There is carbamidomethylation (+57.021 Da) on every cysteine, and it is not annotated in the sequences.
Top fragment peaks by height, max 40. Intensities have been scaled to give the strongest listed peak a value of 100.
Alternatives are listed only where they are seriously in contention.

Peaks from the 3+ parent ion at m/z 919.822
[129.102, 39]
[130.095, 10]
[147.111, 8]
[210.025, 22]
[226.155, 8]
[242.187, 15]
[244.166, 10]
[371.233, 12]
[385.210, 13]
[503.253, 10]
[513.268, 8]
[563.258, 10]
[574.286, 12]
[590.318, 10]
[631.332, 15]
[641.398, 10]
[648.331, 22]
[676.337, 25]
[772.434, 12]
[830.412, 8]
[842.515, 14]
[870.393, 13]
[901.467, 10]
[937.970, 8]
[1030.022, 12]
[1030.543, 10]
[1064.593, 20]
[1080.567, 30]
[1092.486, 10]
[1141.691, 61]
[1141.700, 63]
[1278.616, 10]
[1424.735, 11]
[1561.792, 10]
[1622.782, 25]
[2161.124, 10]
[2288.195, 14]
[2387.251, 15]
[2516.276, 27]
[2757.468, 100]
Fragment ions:
  129.10 y1-H2O
  147.11 y1
  242.19 b2
  371.23 b3
  590.32 b11-NH3++
  937.97 y17++
  1030.02 y19++
  1064.59 y9
  1080.57 y20++
  1424.74 y13
  1561.79 y14
  2288.20 y21
  2387.25 y22
  2516.28 y23
  2757.47 precursor
Match: LKEVQTALNQAHGESSPAHKELLEK (0.90)
PTMs: none; Intensity explained: 44%; Cleavages seen: 10 of 24; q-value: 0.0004

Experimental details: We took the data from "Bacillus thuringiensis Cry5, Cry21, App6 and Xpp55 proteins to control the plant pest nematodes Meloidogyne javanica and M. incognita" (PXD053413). Taxonomy: Bacillus thuringiensis. Protein (10 µg) reduced with DTT, alkylated with iodoacetamide, trypsin digested; nanoLC on C18 (7–40% acetonitrile, 20 min) with data-dependent acquisition on a TripleTOF 6600plus. Protease: trypsin. The instrument used was TripleTOF 6600.